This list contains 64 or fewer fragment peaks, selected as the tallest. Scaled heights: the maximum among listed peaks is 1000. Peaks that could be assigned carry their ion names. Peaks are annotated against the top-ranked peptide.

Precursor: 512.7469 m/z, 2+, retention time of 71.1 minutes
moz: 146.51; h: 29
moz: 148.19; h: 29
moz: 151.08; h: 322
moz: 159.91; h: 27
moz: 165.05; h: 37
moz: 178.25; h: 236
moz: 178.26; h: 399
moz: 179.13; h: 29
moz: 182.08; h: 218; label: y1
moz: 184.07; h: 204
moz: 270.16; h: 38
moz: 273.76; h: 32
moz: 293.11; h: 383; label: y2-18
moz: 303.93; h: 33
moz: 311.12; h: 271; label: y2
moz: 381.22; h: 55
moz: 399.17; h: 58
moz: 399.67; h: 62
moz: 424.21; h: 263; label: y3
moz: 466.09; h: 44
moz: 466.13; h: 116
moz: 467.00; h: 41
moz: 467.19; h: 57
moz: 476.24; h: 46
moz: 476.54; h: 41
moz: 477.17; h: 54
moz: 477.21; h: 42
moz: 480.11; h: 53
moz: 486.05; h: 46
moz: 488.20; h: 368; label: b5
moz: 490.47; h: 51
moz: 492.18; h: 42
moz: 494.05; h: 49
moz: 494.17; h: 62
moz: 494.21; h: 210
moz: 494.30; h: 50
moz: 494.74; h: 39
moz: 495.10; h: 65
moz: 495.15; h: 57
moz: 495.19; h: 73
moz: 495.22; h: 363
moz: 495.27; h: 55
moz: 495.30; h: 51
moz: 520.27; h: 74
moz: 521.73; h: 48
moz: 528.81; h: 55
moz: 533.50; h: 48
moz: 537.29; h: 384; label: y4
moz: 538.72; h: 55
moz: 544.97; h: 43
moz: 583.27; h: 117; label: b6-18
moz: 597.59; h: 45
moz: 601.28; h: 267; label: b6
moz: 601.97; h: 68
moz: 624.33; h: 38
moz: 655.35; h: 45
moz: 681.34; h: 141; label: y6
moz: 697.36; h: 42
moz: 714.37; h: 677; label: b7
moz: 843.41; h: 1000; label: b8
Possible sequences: {"DEVGSLIEY": "medium, 65%", "KDDEIIEY": "very low, 20%", "DDKELIEY": "very low, 15%"}
Different peptides fit this precursor.
Neutral mass: 1023.479 Da

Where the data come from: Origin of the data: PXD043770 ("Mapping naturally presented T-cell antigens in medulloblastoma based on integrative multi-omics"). The sample originates from Homo sapiens. Experimental condition: material: brain tumor tissue; clinical group: medulloblastoma; extract: HLA class I immunoprecipitation (W6/32). Protease treatment was omitted before the peptides were measured. Fragmentation: CID; instrument: Orbitrap Fusion Lumos.